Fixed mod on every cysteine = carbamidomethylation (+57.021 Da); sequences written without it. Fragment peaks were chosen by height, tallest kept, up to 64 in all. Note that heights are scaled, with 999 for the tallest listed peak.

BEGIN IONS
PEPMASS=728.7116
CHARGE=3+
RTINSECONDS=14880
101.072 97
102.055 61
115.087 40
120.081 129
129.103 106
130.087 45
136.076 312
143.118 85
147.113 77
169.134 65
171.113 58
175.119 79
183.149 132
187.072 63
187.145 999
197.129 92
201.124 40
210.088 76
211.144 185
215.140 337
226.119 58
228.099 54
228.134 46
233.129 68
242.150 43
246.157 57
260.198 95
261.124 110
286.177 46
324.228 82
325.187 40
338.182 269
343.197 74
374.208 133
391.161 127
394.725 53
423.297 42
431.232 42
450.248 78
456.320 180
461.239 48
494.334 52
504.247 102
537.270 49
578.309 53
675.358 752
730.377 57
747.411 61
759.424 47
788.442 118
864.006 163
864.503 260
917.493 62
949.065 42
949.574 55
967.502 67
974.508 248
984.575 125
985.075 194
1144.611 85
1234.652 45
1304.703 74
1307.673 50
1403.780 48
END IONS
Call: [Carbamyl]-SPYLYPLYGLGELPQGFAR
Confidence: 0.99
Calculated mass: 2183.1051 Da
Error: +3.6 ppm
Matched intensity: 42%
Order not shown by the fragments: S1-P2, Y5-L7, G9-L10, G16-F17
What each peak is:
101.07,imm Q
102.06,imm E
120.08,imm F
136.08,imm Y
175.12,y1
210.09,b2-H2O
228.10,b2
228.13,internal GLG
246.16,y2
338.18,y6(2+)
374.21,internal PYL
391.16,b3
394.73,y7(2+)
431.23,internal PLYG
450.25,y4
504.25,b4
537.27,internal PYLY
578.31,y5
675.36,y6
747.41,internal PYLYPL
788.44,y7
917.49,y8
974.51,y9
1144.61,y11
1307.67,y12

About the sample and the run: Sample from Homo sapiens. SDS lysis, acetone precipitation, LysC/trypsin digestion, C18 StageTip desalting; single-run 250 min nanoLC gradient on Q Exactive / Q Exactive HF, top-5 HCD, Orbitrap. The sample: material: cell line; strain: IGROV1CP. The proteins had been digested by trypsin. The fragments were produced by HCD.